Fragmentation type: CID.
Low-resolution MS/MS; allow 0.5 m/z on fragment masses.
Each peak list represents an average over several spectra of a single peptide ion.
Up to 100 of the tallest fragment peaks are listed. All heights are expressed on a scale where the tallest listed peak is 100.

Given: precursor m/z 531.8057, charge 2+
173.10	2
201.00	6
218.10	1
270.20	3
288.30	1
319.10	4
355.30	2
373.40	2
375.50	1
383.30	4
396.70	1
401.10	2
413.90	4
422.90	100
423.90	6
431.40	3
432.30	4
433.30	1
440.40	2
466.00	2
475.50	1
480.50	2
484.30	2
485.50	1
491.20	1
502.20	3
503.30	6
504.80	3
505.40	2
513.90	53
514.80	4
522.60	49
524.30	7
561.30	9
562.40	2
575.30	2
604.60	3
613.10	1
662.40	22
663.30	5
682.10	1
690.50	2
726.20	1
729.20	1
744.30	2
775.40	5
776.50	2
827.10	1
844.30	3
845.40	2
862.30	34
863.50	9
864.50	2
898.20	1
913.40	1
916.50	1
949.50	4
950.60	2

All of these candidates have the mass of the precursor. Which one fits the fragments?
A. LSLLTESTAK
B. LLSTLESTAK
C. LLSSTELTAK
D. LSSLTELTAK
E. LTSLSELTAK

Answer: D
Series b and y, matched ions: 11 for A, 8 for B, 13 for C, 17 for D and 10 for E.

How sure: 99%
Peak labels:
270.20 b3-H2O
319.10 y3
383.30 b4-H2O
401.10 b4
422.90 y8-H2O^2+
432.30 y4
433.30 y4 M+1
484.30 b5-H2O
502.20 b5
522.60 parent-H2O^2+
561.30 y5
562.40 y5 M+1
662.40 y6
663.30 y6 M+1
744.30 b7
775.40 y7
776.50 y7 M+1
862.30 y8
949.50 y9
950.60 y9 M+1